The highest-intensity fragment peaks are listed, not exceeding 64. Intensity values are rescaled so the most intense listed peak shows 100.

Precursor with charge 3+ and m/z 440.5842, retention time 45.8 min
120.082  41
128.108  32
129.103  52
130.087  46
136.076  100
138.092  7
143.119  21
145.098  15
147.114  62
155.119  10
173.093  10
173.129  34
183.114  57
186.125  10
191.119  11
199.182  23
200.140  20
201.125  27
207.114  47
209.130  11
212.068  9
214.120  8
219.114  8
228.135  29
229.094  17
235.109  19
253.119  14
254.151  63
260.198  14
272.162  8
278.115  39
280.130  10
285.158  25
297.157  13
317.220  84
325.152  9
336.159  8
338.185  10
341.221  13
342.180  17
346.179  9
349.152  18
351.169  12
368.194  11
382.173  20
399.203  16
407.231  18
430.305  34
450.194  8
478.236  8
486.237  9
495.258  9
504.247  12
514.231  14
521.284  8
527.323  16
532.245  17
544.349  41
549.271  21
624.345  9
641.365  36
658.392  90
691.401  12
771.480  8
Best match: VTAYNINNIGIK
Estimated probability: 99%
Modified residues: none; Bonds covered: 9 of 11; Organism: Homo sapiens; Precursor neutral mass: 1318.731 Da; Order not fixed by the main ion series: V1-T2, Y4-N5
Assignments:
129.103,y1-H2O
130.087,y1-NH3
136.076,immonium Y
145.098,int(TA-CO)
147.114,y1
173.093,int(TA)
173.129,a2
183.114,b2-H2O
200.140,int(NI-CO)
201.125,b2
207.114,int(AY-CO)
228.135,int(NI)
229.094,int(NN)
235.109,int(AY)
254.151,b3-H2O
260.198,y2
272.162,b3
278.115,int(YN)
285.158,int(NIG)
317.220,y3
336.159,int(TAY)
342.180,int(NIN)
349.152,int(AYN)
399.203,int(NNIG)
430.305,y4
527.323,y5-NH3
532.245,b5-NH3
544.349,y5
549.271,b5
641.365,y6-NH3
658.392,y6
771.480,y7

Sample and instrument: Sample from Homo sapiens. MS2 fragmentation method: HCD.